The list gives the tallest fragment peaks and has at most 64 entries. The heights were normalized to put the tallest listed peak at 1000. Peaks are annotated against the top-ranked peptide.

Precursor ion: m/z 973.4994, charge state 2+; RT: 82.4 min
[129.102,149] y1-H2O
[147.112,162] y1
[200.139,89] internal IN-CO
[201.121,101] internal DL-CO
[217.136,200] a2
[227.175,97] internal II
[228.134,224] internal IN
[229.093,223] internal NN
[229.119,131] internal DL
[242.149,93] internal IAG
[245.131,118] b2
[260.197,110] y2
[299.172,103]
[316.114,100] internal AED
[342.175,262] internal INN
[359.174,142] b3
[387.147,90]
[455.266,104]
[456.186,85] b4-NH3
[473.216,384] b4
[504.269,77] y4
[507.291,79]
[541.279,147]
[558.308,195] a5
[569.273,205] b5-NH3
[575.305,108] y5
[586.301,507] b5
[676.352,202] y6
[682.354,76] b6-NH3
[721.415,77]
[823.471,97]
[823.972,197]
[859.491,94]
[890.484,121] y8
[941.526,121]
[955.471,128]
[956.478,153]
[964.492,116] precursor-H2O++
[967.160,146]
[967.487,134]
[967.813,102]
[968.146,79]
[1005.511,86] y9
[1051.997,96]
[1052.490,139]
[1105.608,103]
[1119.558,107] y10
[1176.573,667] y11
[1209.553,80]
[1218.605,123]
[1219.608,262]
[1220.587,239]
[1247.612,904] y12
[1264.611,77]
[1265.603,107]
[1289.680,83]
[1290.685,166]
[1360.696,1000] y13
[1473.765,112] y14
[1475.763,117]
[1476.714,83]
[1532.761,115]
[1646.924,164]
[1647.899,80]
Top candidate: MINNIIAGNDTITAEDLK
Match confidence: very strong, 99%
PTMs: none
Precursor error: +0.8 ppm
Bond coverage: 14 of 17
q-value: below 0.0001
Observed mass: 1944.984 Da
Residues whose order the peaks leave open: M1-I2, T11-I12, E15-D16

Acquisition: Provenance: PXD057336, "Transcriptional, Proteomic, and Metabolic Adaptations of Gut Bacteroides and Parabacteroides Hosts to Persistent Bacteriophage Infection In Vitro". Digestion: trypsin. Mass spectrometer Orbitrap Exploris 480, fragmentation HCD.